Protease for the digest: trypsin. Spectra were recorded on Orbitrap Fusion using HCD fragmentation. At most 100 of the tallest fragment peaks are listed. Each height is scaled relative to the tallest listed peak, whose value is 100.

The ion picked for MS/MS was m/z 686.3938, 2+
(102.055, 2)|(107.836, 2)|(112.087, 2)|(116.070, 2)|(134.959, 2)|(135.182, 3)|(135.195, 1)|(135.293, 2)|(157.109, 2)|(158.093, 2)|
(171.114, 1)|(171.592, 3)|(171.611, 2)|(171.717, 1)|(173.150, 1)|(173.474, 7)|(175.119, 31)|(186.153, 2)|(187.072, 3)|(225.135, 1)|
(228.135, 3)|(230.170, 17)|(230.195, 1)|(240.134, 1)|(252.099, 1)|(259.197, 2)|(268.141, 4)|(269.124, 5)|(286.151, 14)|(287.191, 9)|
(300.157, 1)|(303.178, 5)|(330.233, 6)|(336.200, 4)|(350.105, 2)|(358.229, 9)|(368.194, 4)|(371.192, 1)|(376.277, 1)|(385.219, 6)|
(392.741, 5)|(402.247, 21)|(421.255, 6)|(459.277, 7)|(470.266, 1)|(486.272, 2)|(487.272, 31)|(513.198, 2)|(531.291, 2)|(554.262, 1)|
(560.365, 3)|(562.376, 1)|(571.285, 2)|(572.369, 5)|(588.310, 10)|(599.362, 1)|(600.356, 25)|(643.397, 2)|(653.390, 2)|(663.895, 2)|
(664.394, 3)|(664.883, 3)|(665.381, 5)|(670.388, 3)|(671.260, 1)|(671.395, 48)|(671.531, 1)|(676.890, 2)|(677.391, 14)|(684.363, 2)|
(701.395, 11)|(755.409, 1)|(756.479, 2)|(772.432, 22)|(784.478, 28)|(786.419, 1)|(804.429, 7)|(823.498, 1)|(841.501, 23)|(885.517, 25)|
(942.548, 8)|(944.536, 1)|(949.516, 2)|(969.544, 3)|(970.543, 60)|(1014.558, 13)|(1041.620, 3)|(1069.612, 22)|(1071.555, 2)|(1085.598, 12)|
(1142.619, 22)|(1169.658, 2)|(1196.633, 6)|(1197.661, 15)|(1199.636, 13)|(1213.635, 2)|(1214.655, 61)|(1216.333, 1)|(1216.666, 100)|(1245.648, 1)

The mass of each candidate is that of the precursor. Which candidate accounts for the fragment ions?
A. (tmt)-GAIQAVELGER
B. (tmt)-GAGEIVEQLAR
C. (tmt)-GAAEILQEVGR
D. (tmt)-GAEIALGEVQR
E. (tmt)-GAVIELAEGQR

Answer: D, (tmt)-GAEIALGEVQR. b and y ions that find a matching peak: 7 for A, 6 for B, 10 for C, 20 for D and 8 for E.

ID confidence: 0.99
Fragment matches: 175.12 is y1, 303.18 is y2, 402.25 is y3, 531.29 is y4, 588.31 is y5, 701.40 is y6, 772.43 is y7, 885.52 is y8, 1014.56 is y9, 1085.60 is y10, 287.19 is b1, 358.23 is b2, 487.27 is b3, 600.36 is b4, 671.40 is b5, 784.48 is b6, 841.50 is b7, 970.54 is b8, 1069.61 is b9, 1197.66 is b10, 157.11 is y1-H2O, 158.09 is y1-NH3, 286.15 is y2-NH3, 385.22 is y3-NH3, 571.29 is y5-NH3, 684.36 is y6-NH3, 755.41 is y7-NH3, 653.39 is b5-H2O, 259.20 is a1, 330.23 is a2, 459.28 is a3, 643.40 is a5, 756.48 is a6, 942.55 is a8, 1041.62 is a9, 677.39 is precursor-H2O^2, 171.11 is LG internal, 187.07 is GE internal, 228.14 is VQ internal, 300.16 is LGE internal, 371.19 is ALGE internal, 102.06 is E immonium, 112.09 is R-NH3 immonium, 230.17 is cleaved tag